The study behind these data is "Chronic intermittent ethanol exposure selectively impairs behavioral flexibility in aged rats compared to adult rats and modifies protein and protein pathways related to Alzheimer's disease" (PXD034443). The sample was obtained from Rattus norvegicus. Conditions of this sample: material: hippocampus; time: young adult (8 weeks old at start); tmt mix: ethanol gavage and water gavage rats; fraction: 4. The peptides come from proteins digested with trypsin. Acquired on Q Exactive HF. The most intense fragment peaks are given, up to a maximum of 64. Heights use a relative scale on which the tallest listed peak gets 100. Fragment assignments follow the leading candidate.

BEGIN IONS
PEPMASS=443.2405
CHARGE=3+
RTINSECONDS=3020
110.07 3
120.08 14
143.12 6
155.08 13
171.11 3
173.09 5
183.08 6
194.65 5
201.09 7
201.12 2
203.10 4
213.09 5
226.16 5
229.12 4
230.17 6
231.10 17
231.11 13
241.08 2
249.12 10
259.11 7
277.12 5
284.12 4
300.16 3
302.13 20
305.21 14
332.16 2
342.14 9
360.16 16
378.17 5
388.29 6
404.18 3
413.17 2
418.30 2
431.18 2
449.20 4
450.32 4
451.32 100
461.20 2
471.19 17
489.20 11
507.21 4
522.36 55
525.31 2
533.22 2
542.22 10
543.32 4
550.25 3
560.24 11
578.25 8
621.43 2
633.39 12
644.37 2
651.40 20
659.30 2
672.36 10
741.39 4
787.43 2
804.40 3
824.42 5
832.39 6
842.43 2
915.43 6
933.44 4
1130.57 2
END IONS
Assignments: imm. F at 120.08, int(AV-CO) at 143.12, int(AV) at 171.11, int(EA-CO) at 173.09, int(EA-H2O) at 183.08, int(EA) at 201.09, int(VE-CO) at 201.12, int(TE-CO) at 203.10, int(TE-H2O) at 213.09, y(1)++ at 226.16, int(VE) at 229.12, int(TE) at 231.10, a(2) at 249.12, b(2)-H2O at 259.11, b(2) at 277.12, int(TEA-H2O) at 284.12, int(EAV) at 300.16, int(TEA) at 302.13, cleaved tag at 305.21, b(3)-H2O at 360.16, b(3) at 378.17, int(FTEA) at 449.20, y(1) at 451.32, b(4)-H2O at 489.20, b(4) at 507.21, y(2) at 522.36, a(5) at 550.25, b(5)-H2O at 560.24, b(5) at 578.25, y(3)-H2O at 633.39, y(3) at 651.40, b(6)-H2O at 659.30
First choice: EFTEAVEAK[TMTpro] (almost certain, 99%)
Molecular formula: C53[13C]7H95N11[15N]2O20
Error: +0.4 ppm
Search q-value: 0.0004
Order taken from the database: E1-F2